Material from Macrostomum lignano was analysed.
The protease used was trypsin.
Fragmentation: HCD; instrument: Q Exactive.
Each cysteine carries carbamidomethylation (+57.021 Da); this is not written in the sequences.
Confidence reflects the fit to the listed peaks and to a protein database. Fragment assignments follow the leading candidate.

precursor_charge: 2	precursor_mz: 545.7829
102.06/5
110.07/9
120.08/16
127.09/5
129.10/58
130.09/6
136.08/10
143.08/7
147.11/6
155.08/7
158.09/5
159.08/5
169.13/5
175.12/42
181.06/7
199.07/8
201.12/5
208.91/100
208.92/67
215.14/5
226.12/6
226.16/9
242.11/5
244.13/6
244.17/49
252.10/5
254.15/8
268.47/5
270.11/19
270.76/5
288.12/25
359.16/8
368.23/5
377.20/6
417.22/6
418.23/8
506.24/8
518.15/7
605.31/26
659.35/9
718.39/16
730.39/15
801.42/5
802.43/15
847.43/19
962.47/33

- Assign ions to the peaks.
  102.06 immonium E | 158.09 y1-NH3 | 175.12 y1 | 226.12 b2-H2O | 244.13 b2 | 377.20 y3 | 506.24 y4 | 605.31 y5 | 718.39 y6 | 847.43 y7 | 962.47 y8

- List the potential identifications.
  KDELVEAMR
Confidence in the match: 0.99
Not ruled out: n/a

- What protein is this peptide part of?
  SH3 domain-containing protein (BOX15_Mlig018154g1, A0A267GU25), residues 237 to 245; the same sequence is also encoded elsewhere (other genes: 1).

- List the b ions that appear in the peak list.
  b2.

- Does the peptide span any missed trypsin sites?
  1, namely after K1.